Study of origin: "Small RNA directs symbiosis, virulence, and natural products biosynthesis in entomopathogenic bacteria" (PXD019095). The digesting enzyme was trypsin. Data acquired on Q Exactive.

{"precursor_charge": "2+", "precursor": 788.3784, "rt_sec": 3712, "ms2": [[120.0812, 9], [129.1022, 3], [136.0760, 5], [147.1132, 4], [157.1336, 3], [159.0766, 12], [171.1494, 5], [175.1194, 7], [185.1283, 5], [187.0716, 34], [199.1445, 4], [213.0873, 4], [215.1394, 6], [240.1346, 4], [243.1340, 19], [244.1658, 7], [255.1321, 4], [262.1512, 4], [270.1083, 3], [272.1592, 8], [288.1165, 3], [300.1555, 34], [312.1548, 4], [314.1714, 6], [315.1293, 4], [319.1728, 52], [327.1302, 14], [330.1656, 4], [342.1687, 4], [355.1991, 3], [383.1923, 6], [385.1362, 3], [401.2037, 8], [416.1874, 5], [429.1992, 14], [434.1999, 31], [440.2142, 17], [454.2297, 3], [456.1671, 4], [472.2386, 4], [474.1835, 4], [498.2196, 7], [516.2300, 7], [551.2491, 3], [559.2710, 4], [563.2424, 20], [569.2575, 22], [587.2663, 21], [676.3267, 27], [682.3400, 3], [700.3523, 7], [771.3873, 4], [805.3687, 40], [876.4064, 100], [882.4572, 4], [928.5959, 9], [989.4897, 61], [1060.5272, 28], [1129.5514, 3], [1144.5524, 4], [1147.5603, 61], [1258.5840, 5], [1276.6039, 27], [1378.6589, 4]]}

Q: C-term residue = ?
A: Arginine, R.

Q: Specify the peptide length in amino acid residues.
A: Peptide length = 15 residues.

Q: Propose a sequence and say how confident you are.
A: DALESAIAELEN[Deamidated]GSR - very strong, 99%

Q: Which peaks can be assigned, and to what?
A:
876.41,y8
1147.56,y11
989.49,y9
319.17,y3
805.37,y7
187.07,b2
300.16,b3
434.20,y4
1060.53,y10
676.33,y6
1276.60,y12
569.26,b6-18
587.27,b6
563.24,y5
243.13,int LE
429.20,b4
159.08,a2
401.20,a4
272.16,a3
175.12,y1
700.35,b7
516.23,b5
498.22,b5-18
314.17,int ALE
215.14,int LE-28
185.13,int AL
416.19,y4-18
1258.58,y12-18
262.15,y2
330.17,int LES
559.27,a6
312.15,int LES-18
771.39,b8
270.11,int ESA-18
288.12,int ESA
1129.55,y11-18
157.13,int AL-28
682.34,b7-18

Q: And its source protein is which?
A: Aminotransferase class I/II-fold pyridoxal phosphate-dependent enzyme (GPY51_20790, A0A6L9JU52), residues 53 to 67.

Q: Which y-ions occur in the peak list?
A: y1, y2, y3, y4, y5, y6, y7, y8, y9, y10, y11 and y12.

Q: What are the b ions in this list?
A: b2, b3, b4, b5, b6, b7 and b8.